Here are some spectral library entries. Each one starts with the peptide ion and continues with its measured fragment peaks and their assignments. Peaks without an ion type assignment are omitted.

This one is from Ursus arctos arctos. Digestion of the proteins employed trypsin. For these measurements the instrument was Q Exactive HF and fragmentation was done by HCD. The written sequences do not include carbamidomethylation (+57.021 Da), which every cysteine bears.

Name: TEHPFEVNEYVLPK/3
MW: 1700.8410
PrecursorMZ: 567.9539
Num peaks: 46
120.081 5 imm(F)
129.102 15 y1-H2O
130.086 8 y1-NH3
136.076 27 imm(Y)
147.113 17 y1
203.103 4 a2
214.119 3 internal VN
216.098 3 internal NE-CO
217.134 7 internal PF-CO
226.083 4 internal NE-H2O
226.155 17 y2-H2O
235.119 6 internal HP
235.144 5 internal YV-CO
244.093 8 internal NE
244.165 100 y2
245.128 6 internal PF
263.139 6 internal YV
267.108 4 internal EH
293.112 5 internal EY
350.147 7 b3-H2O
357.249 29 y3
368.156 43 b3
371.164 3 b6(2+)
374.170 17 internal PFE
407.155 14 internal NEY
456.317 19 y4
465.213 3 b4
473.241 3 internal PFEV
506.224 10 internal VNEY
511.229 6 internal EHPF
584.282 5 a5
587.283 3 internal PFEVN
612.277 15 b5
619.384 20 y5
713.329 8 a6
723.313 4 b6-H2O
741.320 48 b6
748.424 12 y6
822.378 3 b7-H2O
840.389 14 b7
845.437 5 y7-NH3
862.470 13 y7
954.430 7 b8
1066.453 3 b9-NH3
1083.464 5 b9
1229.509 3 b10-NH3
Confidence: very strong, 99%